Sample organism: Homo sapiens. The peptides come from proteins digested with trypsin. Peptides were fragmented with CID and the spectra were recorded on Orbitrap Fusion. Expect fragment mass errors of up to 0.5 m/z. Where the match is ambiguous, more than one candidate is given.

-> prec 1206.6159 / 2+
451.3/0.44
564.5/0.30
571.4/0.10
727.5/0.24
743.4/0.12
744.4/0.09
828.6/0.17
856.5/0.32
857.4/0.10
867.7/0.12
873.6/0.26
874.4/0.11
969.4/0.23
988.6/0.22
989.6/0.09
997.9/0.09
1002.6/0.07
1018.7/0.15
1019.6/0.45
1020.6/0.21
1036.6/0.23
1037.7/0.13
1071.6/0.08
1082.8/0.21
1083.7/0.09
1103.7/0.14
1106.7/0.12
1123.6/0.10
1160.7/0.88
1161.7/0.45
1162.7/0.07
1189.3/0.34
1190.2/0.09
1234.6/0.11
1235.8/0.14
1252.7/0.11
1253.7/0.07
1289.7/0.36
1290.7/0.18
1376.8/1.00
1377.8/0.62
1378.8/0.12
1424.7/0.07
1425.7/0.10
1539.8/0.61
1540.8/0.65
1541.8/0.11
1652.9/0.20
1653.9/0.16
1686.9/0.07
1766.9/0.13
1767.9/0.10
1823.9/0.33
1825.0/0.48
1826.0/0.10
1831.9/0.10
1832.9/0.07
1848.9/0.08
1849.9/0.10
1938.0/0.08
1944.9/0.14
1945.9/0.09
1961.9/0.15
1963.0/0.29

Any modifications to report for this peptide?
Yes, it has carbamidomethylation on C14 and a TMTpro tag on K18.

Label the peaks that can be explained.
451.3 [y1 +K(tmtpro)], 564.5 [y2 +L], 727.5 [y3 +Y], 828.6 [y4 +T], 988.6 [y5 +C(cam)], 1103.7 [y6 +D], 1160.7 [y7 +G], 1289.7 [y8 +E], 1376.8 [y9 +S], 1539.8 [y10 +Y], 1652.9 [y11 +L], 1766.9 [y12 +N], 1823.9 [y13 +G], 969.4 [y14++ +L], 1082.8 [y16++ +QV], 873.6 [b8], 1036.6 [b9 +Y], 1123.6 [b10 +S], 1252.7 [b11 +E], 1424.7 [b13 +GD], 1848.9 [b16 +C(cam)TY], 1961.9 [b17 +L], 571.4 [b5-H2O], 743.4 [b7-NH3], 856.5 [b8-NH3], 1019.6 [b9-NH3], 1106.7 [b10-NH3], 1234.6 [b11-H2O], 1831.9 [b16-NH3], 1944.9 [b17-NH3], 1018.7 [y15++ or b9-H2O], 857.4 [b8-NH3 isotope], 874.4 [b8 isotope], 989.6 [y5 isotope], 1020.6 [b9-NH3 isotope], 1037.7 [b9 isotope], 1161.7 [y7 isotope], 1253.7 [b11 isotope], 1290.7 [y8 isotope], 1377.8 [y9 isotope], 1540.8 [y10 isotope], 1653.9 [y11 isotope], 1767.9 [y12 isotope], 1832.9 [b16-NH3 isotope], 1849.9 [b16 isotope], 1945.9 [b17-NH3 isotope]

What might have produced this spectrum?
TFQVLGNLYSEGDC(cam)TYLK(tmtpro)
Confidence in the match: confident

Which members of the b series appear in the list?
b8, b9, b10, b11, b13, b16 and b17.

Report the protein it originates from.
Methylcrotonoyl-CoA carboxylase subunit alpha, mitochondrial (MCCC1, Q96RQ3), residues 582 to 599.

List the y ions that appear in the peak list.
y1, y2, y3, y4, y5, y6, y7, y8, y9, y10, y11, y12, y13, y14 and y16.

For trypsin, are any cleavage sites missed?
None.